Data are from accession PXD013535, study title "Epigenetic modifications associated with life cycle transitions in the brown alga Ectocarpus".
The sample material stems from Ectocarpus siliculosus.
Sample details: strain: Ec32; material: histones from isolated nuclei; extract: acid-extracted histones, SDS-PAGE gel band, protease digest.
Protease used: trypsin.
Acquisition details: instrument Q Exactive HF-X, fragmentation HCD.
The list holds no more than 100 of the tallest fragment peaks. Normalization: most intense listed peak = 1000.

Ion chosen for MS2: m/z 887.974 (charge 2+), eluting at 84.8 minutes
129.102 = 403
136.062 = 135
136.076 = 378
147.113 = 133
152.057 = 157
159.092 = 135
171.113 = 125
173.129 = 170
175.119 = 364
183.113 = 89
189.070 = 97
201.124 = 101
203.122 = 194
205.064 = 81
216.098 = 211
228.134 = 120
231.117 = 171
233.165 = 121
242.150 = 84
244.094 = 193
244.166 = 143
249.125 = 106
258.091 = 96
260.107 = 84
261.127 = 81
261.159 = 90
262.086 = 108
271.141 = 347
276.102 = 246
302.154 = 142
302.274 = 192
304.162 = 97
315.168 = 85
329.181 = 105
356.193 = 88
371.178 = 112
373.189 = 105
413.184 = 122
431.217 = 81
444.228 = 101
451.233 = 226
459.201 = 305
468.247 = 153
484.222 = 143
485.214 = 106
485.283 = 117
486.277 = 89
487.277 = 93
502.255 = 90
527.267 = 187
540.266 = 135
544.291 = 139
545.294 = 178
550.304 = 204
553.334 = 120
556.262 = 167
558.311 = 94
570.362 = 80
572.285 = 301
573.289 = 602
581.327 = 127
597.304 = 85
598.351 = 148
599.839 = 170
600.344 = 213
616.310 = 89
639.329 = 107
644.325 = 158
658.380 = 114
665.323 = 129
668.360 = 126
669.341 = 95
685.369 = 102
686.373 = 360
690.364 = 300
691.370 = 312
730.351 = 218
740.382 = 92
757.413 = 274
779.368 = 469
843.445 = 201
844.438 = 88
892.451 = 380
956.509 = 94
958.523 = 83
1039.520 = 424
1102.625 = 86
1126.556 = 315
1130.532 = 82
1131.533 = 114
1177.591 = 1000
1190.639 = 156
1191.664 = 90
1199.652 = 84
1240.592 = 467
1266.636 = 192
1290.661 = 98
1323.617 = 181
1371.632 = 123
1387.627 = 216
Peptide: IGVTNIPAIEEVNMFK
Certainty: 90%
Modified residues: none | Formula: C80H131N19O24S | Share of listed intensity explained: 13% | Cleavages seen: 4 of 15 | Taxon: Ectocarpus siliculosus | Order not fixed by the main ion series: I1-G2, V3-N5, P7-F15
Assignments: 129.102: y1-H2O; 147.113: y1; 171.113: b2; 468.247: b5-NH3; 570.362: a6; 581.327: b6-NH3; 598.351: b6; 1177.591: y10; 1290.661: y11